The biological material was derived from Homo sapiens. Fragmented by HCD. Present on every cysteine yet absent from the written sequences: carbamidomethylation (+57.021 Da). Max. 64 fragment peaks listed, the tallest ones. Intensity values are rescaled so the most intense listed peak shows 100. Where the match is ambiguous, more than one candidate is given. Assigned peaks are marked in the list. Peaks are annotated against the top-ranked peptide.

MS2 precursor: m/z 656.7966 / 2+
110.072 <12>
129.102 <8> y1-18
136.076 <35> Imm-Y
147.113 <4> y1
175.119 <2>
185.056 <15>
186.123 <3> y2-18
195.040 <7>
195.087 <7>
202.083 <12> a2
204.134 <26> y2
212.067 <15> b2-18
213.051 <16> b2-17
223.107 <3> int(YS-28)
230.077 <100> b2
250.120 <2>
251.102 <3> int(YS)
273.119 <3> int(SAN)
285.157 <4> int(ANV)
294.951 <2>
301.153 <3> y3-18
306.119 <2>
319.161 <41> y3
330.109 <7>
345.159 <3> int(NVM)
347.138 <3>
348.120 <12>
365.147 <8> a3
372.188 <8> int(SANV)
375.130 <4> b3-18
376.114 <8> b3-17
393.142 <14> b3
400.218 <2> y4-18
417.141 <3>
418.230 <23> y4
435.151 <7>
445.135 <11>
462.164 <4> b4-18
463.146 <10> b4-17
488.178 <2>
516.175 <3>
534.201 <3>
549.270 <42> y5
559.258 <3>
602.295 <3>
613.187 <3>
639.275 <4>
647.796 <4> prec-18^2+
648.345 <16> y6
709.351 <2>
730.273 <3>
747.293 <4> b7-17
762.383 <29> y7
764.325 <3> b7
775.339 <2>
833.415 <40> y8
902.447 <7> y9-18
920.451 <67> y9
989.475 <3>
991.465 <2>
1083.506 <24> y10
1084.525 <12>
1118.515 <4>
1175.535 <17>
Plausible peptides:
  DNYSANVMVDGK - 99%
Chemical formula: C54H85N15O21S; Monoisotopic mass: 1311.5765 Da; Precursor error: +1.6 ppm; Residues whose order the peaks leave open: D1-N2